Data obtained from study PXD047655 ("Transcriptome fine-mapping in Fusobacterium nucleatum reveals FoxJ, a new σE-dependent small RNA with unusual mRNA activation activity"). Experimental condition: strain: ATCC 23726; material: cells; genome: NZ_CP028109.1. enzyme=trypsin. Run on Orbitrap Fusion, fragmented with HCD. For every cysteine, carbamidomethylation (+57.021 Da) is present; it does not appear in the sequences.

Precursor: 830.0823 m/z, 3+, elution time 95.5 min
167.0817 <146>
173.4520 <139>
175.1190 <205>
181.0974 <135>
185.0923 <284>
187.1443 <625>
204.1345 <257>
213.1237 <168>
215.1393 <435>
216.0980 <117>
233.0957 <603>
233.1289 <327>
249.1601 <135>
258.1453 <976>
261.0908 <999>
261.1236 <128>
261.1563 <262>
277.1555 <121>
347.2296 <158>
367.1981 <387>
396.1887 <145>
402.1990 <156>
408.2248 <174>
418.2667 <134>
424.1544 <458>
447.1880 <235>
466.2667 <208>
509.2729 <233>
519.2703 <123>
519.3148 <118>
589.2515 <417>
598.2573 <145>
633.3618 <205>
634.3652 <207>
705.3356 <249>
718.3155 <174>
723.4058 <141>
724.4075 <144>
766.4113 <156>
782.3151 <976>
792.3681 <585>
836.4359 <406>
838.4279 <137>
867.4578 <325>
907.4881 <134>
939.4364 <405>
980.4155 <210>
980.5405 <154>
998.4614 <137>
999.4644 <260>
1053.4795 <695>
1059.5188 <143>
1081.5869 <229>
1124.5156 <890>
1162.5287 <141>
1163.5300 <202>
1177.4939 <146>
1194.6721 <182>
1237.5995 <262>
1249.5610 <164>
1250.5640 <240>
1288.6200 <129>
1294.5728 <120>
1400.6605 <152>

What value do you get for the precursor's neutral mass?
In daltons, 2487.225, from (m/z − 1.00728) × 3.

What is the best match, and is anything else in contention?
M(ox)YRDAEPTQSVLTITSNVVYGK (prob. 0.99)

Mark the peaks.
782.3151	b(6)
589.2515	b(10)-H2O++
367.1981	y(3)
867.4578	y(8)
204.1345	y(2)
1081.5869	y(10)
980.4155	b(8)
466.2667	y(4)
1194.6721	y(11)
718.3155	b(6)-CH4SO
766.4113	y(7)
402.1990	internal-TSNV
980.5405	y(9)
1177.4939	b(10)-H2O
598.2573	b(10)++
1294.5728	b(11)